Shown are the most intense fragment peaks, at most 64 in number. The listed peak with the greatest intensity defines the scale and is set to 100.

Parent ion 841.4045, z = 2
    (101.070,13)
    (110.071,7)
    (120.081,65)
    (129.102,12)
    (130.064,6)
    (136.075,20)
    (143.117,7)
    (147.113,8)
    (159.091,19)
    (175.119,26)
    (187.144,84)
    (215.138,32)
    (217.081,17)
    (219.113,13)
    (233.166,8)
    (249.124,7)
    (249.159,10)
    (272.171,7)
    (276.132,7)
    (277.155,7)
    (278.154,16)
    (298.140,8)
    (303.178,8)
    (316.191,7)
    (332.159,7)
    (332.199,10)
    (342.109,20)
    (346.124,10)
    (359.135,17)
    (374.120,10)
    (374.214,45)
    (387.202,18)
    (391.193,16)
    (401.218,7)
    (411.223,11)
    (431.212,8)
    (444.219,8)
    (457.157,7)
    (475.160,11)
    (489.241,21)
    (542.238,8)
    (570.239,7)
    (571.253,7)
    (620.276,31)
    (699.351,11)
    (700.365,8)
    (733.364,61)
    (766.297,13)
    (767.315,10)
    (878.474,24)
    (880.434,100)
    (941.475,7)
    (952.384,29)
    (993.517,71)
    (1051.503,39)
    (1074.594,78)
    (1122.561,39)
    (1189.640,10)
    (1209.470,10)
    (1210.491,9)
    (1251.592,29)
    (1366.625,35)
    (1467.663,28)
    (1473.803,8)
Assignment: TLTDEELFLMDAQR
Probability correct: 0.90
Modifications: none
Molecular formula: C72H116N18O26S
Calculated monoisotopic mass: 1680.8029 Da
Precursor mass error: -5.0 ppm
Matched intensity: 57%
Precursor neutral mass: 1680.794 Da
Peaks accounted for: 880.434 y7, 187.144 a2, 993.517 y8, 120.081 F immonium, 733.364 y6, 374.214 y3, 1122.561 y9, 1366.625 y11, 215.138 b2, 620.276 y5, 1251.592 y10, 1467.663 y12, 175.119 y1, 489.241 y4, 217.081 int(TD), 101.070 Q immonium, 346.124 int(TDE), 374.120 int(DEE), 303.178 y2, 542.238 b5-18, 431.212 b4, 316.191 b3

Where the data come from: Peptides were generated by digestion with trypsin. MS/MS acquired on Orbitrap Fusion Lumos.